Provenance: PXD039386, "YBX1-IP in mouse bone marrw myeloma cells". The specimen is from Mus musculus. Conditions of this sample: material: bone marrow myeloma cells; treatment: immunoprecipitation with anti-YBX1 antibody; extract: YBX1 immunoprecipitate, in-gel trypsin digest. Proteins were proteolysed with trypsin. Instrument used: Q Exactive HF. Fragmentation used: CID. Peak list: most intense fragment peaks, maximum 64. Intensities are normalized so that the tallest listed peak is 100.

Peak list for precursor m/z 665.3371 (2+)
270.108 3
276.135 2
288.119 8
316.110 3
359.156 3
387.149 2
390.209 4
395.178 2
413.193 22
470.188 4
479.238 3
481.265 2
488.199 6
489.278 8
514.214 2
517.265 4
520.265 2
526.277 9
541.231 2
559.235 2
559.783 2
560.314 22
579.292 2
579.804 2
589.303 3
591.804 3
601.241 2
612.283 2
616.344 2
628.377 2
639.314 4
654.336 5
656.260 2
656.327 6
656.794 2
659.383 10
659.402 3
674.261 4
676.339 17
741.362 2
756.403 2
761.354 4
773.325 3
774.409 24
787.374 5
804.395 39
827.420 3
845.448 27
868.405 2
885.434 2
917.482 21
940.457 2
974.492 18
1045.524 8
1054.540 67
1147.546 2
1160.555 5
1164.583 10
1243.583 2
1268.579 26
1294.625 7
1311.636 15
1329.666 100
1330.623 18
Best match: FQHIQSAQSQR
Certainty: 0.99
Modifications: none; Cleavages seen: 7 of 10; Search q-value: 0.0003; Source protein: Thyroid hormone receptor-associated protein 3 (Thrap3, Q569Z6); Location: 608-618; Neutral mass: 1328.660 Da; Peptide ends: one end was not made by the enzyme; Order not fixed by the main ion series: A7-Q8, S9-R11
Ions assigned: 390.209 = y3, 589.303 = y5, 676.339 = y6, 804.395 = y7, 917.482 = y8, 1054.540 = y9, 591.804 = y10++, 276.135 = b2, 413.193 = b3, 526.277 = b4, 654.336 = b5, 741.362 = b6, 940.457 = b8, 787.374 = y7-NH3, 1164.583 = y10-H2O, 395.178 = b3-H2O, 656.327 = precursor-H2O++, 1329.666 = precursor